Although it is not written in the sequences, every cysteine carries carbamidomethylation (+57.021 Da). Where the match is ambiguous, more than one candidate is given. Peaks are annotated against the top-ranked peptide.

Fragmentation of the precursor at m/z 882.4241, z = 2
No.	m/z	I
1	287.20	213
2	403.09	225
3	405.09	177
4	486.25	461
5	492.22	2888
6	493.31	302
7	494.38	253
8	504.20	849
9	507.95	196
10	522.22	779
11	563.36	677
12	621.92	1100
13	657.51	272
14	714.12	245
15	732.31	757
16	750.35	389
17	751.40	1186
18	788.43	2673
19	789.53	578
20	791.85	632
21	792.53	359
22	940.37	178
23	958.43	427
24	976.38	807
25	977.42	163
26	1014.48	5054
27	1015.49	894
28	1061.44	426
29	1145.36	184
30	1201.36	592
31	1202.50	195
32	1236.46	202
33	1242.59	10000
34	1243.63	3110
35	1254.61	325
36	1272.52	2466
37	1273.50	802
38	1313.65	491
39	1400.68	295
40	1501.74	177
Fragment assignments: y4 = 492.22, y4 13C = 493.31, b5-H2O = 504.20, b5 = 522.22, y5 = 563.36, y11 2+ = 621.92, y12 2+ = 657.51, b7-H2O = 732.31, b7 = 750.35, y14 2+ = 751.40, y7 = 788.43, y7 13C = 789.53, b9-H2O = 958.43, b9 = 976.38, b9 13C = 977.42, y9 = 1014.48, y9 13C = 1015.49, y11 = 1242.59, y11 13C = 1243.63, b12-H2O = 1254.61, b12 = 1272.52, b12 13C = 1273.50, y12 = 1313.65, y13 = 1400.68
Sequence: YVTSAPMPEPQAPGRY
Probability correct: 99%
Modified residues: none
Elemental formula: C79H118N20O24S
Calculated monoisotopic mass: 1762.8349 Da
Mass error: -0.7 ppm
Explained intensity: 89%
Bonds covered: 8 of 15
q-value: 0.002
Peptide ends: one end was not made by the enzyme

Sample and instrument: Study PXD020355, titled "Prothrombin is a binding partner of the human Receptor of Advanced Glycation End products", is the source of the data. The sample derives from Homo sapiens. Experimental condition: material: plasma; extract: pull-down eluate, SDS-PAGE gel band, trypsin and chymotrypsin in-gel digest; fraction: gel spot 14. Peptides were generated by digestion with chymotrypsin. Note that the data were acquired on LTQ Orbitrap with CID fragmentation. The fragment scans are low resolution (about ±0.5 m/z).